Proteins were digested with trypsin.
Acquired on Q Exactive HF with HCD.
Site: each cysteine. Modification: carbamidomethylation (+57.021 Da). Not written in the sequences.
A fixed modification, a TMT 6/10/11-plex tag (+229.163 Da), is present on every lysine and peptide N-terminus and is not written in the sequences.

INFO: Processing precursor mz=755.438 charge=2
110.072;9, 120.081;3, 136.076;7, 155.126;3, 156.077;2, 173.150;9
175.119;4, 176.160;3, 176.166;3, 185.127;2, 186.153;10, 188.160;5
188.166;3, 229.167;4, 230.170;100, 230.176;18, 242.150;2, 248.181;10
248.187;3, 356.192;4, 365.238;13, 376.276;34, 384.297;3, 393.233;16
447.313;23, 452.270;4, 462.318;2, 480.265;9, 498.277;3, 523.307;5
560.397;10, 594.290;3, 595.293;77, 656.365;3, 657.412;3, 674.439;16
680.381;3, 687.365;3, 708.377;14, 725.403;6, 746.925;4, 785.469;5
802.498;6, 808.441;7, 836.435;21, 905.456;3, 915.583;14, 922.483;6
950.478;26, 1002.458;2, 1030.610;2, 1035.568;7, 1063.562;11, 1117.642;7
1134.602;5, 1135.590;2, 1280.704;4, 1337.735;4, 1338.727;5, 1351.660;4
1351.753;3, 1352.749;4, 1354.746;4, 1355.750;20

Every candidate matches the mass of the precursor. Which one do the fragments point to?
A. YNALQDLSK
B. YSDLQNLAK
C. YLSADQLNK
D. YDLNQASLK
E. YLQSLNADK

B.

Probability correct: 0.99
Explained peaks: 136.076 is immonium Y | 185.127 is int LA | 230.170 is intact tag | 242.150 is int LQ | 356.192 is int LQN | 365.238 is a1 | 376.276 is y1 | 393.233 is b1 | 447.313 is y2 | 452.270 is a2 | 480.265 is b2 | 560.397 is y3 | 595.293 is b3 | 657.412 is y4-NH3 | 674.439 is y4 | 680.381 is a4 | 708.377 is b4 | 746.925 is parent-NH3++ | 785.469 is y5-NH3 | 802.498 is y5 | 808.441 is a5 | 836.435 is b5 | 915.583 is y6 | 922.483 is a6 | 950.478 is b6 | 1030.610 is y7 | 1035.568 is a7 | 1063.562 is b7 | 1117.642 is y8 | 1134.602 is b8